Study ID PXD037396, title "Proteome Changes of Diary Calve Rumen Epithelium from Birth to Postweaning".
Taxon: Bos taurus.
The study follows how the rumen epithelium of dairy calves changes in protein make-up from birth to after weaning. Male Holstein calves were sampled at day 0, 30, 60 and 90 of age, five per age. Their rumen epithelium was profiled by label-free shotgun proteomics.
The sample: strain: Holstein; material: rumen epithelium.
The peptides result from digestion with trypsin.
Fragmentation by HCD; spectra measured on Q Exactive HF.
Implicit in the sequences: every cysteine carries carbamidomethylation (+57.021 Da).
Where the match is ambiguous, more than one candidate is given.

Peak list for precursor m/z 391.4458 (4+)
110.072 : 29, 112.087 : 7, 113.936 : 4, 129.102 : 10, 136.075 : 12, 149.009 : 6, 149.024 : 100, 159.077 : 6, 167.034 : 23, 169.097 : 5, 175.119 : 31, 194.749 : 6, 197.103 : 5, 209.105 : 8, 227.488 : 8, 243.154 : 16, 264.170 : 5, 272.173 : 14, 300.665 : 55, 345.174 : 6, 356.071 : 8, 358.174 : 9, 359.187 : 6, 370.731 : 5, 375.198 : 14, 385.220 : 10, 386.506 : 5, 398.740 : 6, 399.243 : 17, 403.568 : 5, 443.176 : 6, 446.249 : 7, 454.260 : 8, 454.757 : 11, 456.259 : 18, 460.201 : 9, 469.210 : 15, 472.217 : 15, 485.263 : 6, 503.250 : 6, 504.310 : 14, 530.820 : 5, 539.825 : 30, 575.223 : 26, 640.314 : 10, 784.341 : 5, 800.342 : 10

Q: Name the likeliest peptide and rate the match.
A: LRDAVAHCHQAER 99%

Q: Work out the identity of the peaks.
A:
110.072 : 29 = imm H, 112.087 : 7 = imm R-17, 113.936 : 4 = ?, 129.102 : 10 = ?, 136.075 : 12 = ?, 149.009 : 6 = ?, 149.024 : 100 = ?, 159.077 : 6 = ?, 167.034 : 23 = ?, 169.097 : 5 = ?, 175.119 : 31 = y1, 194.749 : 6 = ?, 197.103 : 5 = ?, 209.105 : 8 = ?, 227.488 : 8 = ?, 243.154 : 16 = ?, 264.170 : 5 = ?, 272.173 : 14 = ?, 300.665 : 55 = ?, 345.174 : 6 = ?, 356.071 : 8 = ?, 358.174 : 9 = y3-17, 359.187 : 6 = ?, 370.731 : 5 = ?, 375.198 : 14 = y3, 385.220 : 10 = b3, 386.506 : 5 = ?, 398.740 : 6 = ?, 399.243 : 17 = ?, 403.568 : 5 = ?, 443.176 : 6 = ?, 446.249 : 7 = ?, 454.260 : 8 = ?, 454.757 : 11 = ?, 456.259 : 18 = b4, 460.201 : 9 = y7-18^2, 469.210 : 15 = y7^2, 472.217 : 15 = ?, 485.263 : 6 = ?, 503.250 : 6 = y4, 504.310 : 14 = ?, 530.820 : 5 = ?, 539.825 : 30 = ?, 575.223 : 26 = ?, 640.314 : 10 = y5, 784.341 : 5 = ?, 800.342 : 10 = y6

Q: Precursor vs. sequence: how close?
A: Calculated m/z: 391.4456; error: +0.6 ppm.

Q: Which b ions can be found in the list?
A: b3 and b4.